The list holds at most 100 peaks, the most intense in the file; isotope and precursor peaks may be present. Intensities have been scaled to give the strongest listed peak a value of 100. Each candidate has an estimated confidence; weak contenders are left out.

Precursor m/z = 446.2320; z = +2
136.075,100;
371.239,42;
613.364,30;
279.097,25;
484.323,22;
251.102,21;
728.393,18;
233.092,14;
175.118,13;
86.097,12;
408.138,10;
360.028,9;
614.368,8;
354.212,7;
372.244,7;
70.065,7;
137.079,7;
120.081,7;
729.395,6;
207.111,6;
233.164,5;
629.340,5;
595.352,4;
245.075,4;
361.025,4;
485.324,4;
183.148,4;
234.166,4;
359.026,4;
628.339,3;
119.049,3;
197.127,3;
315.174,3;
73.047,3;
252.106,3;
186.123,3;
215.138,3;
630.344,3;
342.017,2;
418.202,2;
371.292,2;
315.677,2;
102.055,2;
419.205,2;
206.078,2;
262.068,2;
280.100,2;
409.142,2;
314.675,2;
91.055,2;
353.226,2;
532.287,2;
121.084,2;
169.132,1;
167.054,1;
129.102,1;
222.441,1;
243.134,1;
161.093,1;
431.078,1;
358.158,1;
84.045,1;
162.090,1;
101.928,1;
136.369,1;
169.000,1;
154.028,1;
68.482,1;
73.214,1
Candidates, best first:
  YDELPVR (99%)
Calculated mass: 890.4498 Da
Cleavages seen: 5 of 6
Taxon: Bacillus atrophaeus
Precursor neutral mass: 890.449 Da
Order not shown by the fragments: P5-V6
Peak annotations: immonium P 70.07, immonium E-H2O 84.05, immonium L/I 86.10, immonium E 102.06, immonium Y 136.08, immonium Y isotope 137.08, int. PV-CO 169.13, y1 175.12, int. PV 197.13, int. EL-CO 215.14, int. EL 243.13, int. DE 245.08, a2 251.10, a2 isotope 252.11, b2 279.10, b2 isotope 280.10, y3-H2O 353.23, y3-NH3 354.21, int. DEL 358.16, y3 371.24, y3 isotope 372.24, b3 408.14, b3 isotope 409.14, y4 484.32, y4 isotope 485.32, y5-H2O 595.35, y5 613.36, y5 isotope 614.37, y6 728.39, y6 isotope 729.40

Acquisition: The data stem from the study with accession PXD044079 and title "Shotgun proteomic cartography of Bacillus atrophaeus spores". Taxon: Bacillus atrophaeus ATCC 9372. Conditions of this sample: strain: ATCC 9372; material: spores; extract: SDS-PAGE single band, trypsin digest. The sample was digested using trypsin. The peptides were measured on Q Exactive HF.